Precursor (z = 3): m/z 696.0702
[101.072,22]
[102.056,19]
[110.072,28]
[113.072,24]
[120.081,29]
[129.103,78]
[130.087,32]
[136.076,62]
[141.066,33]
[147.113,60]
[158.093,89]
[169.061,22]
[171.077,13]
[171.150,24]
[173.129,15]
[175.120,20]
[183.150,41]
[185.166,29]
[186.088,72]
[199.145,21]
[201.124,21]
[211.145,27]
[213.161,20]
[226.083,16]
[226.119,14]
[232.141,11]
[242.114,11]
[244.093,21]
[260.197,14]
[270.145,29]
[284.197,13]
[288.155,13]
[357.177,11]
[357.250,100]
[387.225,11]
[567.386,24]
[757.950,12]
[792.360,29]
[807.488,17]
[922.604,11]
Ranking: {"NASTVVVSDKYNLKPIPLK": 0.90}
Elemental formula: C95H160N24O28
Bonds covered: 8 of 18
Protein match: Serine/threonine-protein phosphatase 1 regulatory subunit 10 (PPP1R10, Q96QC0)
Residues whose order the peaks leave open: N1-A2, S3-V5, V7-Y11, N12-K14, P15-I16
Marked peaks:
- 147.113: y1
- 260.197: y2
- 357.250: y3
- 567.386: y5
- 284.197: y5^2+
- 922.604: y8
- 757.950: y13^2+
- 807.488: y14^2+
- 186.088: b2
- 129.103: y1-18
- 130.087: y1-17
- 169.061: b2-17
- 158.093: a2
- 171.150: int(VV-28)
- 173.129: int(TV-28)
- 183.150: int(PI-28)
- 199.145: int(VV)
- 201.124: int(TV)
- 211.145: int(PI)
- 270.145: int(STV-18)
- 288.155: int(STV)
- 387.225: int(STVV)
- 136.076: Imm-Y

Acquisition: Origin (species): Homo sapiens. Recorded for this sample: strain: HUVEC (primary human umbilical vein endothelial cells); material: endothelial cells; treatment: interleukin 1-beta; extract: nuclear protein fraction; method: label-free DDA, Q Exactive. Protease for the digest: trypsin. The method of fragmentation was HCD.